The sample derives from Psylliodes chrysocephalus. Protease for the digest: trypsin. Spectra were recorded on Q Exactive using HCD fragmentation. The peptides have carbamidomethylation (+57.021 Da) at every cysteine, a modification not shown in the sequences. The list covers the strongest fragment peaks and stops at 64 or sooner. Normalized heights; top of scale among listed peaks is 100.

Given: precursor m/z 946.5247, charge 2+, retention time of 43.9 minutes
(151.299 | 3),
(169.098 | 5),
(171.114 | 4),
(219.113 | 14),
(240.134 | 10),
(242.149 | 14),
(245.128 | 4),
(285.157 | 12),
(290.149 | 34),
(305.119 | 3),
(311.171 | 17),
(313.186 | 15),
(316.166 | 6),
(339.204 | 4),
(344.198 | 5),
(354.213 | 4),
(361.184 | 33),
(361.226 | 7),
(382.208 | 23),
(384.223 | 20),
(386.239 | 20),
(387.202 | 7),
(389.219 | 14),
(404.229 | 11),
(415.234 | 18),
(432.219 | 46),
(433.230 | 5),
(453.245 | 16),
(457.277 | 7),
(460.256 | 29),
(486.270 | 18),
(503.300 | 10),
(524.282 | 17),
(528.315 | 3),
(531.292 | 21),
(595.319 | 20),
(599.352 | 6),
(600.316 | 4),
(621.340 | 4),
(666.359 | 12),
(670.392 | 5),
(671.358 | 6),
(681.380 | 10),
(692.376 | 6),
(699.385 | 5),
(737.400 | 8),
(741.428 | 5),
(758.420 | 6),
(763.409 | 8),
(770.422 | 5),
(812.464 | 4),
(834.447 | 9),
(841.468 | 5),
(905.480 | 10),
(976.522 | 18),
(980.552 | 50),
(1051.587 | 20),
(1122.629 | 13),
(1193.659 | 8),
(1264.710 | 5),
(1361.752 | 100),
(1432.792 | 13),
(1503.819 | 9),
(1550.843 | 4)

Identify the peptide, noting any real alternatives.
FAAVAAPAAAAPAAAAAAAPAAK
Confidence in the match: near certain, 99%
Other possibilities: nothing close

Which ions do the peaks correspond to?
386.239 -> y4, 457.277 -> y5, 528.315 -> y6, 599.352 -> y7, 670.392 -> y8, 741.428 -> y9, 812.464 -> y10, 980.552 -> y12, 1051.587 -> y13, 1122.629 -> y14, 1193.659 -> y15, 1264.710 -> y16, 1361.752 -> y17, 681.380 -> y17++, 1432.792 -> y18, 1503.819 -> y19, 219.113 -> b2, 290.149 -> b3, 389.219 -> b4, 460.256 -> b5, 531.292 -> b6, 699.385 -> b8, 770.422 -> b9, 841.468 -> b10, 361.226 -> a4, 503.300 -> a6, 169.098 -> int. AP, 171.114 -> int. AV, 240.134 -> int. AAP, 242.149 -> int. AAV, 285.157 -> int. AAAA, 311.171 -> int. AAPA, 313.186 -> int. AAVA, 339.204 -> int. VAAP, 382.208 -> int. PAAAA, 453.245 -> int. PAAAAA

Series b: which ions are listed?
b2, b3, b4, b5, b6, b8, b9 and b10.

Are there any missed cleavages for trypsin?
No, none.

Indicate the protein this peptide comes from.
60S acidic ribosomal protein P0 (PSYICH_LOCUS5513, A0A9P0CLX2), residues 275 to 297.

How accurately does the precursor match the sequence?
Calculated m/z 946.5231 implies an error of +1.7 ppm.